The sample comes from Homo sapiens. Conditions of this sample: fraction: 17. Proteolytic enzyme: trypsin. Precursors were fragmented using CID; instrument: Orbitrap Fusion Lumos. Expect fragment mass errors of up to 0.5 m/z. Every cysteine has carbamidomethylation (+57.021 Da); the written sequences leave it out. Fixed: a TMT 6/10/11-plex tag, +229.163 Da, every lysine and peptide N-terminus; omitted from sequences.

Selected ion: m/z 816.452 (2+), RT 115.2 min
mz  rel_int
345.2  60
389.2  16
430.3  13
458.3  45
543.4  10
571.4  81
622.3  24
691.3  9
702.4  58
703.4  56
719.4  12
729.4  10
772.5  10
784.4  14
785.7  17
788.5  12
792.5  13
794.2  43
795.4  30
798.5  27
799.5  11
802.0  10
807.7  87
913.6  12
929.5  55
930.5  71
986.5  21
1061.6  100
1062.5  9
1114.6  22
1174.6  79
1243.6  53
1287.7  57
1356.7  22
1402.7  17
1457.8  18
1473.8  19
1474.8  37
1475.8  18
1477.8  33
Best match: DLLMNLGQEITR (confident, 99%)
Explained intensity: 74%; Bond coverage: 10 of 11; Precursor neutral mass: 1630.889 Da
Annotation: b1 = 345.2; y3 = 389.2; a2 = 430.3; b2 = 458.3; a3 = 543.4; b3 = 571.4; b4 = 702.4; y6 = 703.4; a5 = 788.5; b5-H2O or y7-H2O = 798.5; precursor-H2O++ = 807.7; b6 = 929.5; y8 = 930.5; b7 = 986.5; y9 = 1061.6; y9 M+1 = 1062.5; b8 = 1114.6; y10 = 1174.6; b9 = 1243.6; y11 = 1287.7; b10 = 1356.7; b11 = 1457.8